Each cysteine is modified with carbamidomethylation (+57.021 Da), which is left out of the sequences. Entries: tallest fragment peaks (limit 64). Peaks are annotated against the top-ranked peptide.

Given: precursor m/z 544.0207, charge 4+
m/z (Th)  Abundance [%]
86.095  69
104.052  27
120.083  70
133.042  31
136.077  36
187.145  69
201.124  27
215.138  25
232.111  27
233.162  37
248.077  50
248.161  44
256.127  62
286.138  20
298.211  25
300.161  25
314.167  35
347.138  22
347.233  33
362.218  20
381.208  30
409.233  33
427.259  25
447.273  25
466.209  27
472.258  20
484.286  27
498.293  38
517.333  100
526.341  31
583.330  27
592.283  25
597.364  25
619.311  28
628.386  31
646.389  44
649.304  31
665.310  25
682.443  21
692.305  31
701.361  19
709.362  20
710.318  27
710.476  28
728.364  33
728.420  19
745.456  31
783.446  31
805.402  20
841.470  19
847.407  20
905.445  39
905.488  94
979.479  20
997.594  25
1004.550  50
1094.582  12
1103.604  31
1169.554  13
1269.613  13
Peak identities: 248.161 y2, 347.233 y3, 517.333 y5, 646.389 y6, 745.456 y7, 905.488 y8, 1004.550 y9, 1103.604 y10, 215.138 b2, 710.318 b6, 1169.554 b10, 728.420 y7-NH3, 692.305 b6-H2O, 805.402 b7-H2O, 187.145 a2, 347.138 SCV internal, 86.095 imm L/I, 120.083 imm F
Assignment: TLTSCFLSCVVCVEGIVTK (confidence 99%)
Formula: C93H157N23O30S3; Error: -4.2 ppm; Species: Homo sapiens

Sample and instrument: Material from Homo sapiens was analysed. Recorded for this sample: material: induced pluripotent stem cells; strain: 32R1-P32. The peptides result from digestion with trypsin. Data acquired on TripleTOF 5600.